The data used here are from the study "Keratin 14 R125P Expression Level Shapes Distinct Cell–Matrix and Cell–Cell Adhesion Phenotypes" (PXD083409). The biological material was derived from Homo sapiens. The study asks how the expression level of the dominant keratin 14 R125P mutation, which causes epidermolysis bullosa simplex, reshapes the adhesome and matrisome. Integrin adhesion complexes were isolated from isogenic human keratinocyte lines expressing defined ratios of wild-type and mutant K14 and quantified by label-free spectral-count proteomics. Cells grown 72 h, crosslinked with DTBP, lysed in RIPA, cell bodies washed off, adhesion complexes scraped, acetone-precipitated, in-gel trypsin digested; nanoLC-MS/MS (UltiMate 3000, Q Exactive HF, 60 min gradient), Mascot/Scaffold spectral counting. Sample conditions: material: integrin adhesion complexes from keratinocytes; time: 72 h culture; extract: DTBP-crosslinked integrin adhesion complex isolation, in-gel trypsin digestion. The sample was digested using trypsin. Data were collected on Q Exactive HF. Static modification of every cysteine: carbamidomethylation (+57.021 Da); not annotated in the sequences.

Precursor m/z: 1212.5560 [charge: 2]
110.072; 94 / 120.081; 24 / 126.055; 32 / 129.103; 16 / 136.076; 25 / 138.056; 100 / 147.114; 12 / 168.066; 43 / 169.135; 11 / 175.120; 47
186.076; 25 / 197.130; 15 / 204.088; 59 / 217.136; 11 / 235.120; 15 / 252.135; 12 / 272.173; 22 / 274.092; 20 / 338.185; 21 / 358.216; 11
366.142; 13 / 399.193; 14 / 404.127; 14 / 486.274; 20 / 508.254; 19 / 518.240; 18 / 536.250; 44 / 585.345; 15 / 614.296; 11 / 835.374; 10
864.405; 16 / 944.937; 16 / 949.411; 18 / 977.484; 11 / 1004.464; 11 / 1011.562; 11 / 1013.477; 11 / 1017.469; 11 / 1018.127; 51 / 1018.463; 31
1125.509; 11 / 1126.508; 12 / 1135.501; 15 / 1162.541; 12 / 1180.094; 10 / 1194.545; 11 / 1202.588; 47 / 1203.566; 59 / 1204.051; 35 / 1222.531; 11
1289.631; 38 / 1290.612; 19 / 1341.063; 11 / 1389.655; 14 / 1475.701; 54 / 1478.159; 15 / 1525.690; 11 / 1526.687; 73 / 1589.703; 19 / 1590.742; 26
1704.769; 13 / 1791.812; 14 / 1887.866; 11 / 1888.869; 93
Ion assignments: 175.120: y1, 338.185: y2, 614.296: y4, 864.405: y6, 977.484: y7, 1202.588: y9, 1289.631: y10, 1475.701: y11, 1887.866: y15, 835.374: b7, 949.411: b8, 1135.501: b9, 1222.531: b10, 1125.509: b18²⁺, 1004.464: y16-NH3²⁺, 129.103: a1, 1203.566: parent-H2O²⁺, 1204.051: parent-NH3²⁺, 110.072: imm(H), 120.081: imm(F), 136.076: imm(Y)
ID: (+43.01)-LNEHPSNNWSPQLSYFEYR
Est. probability: 45%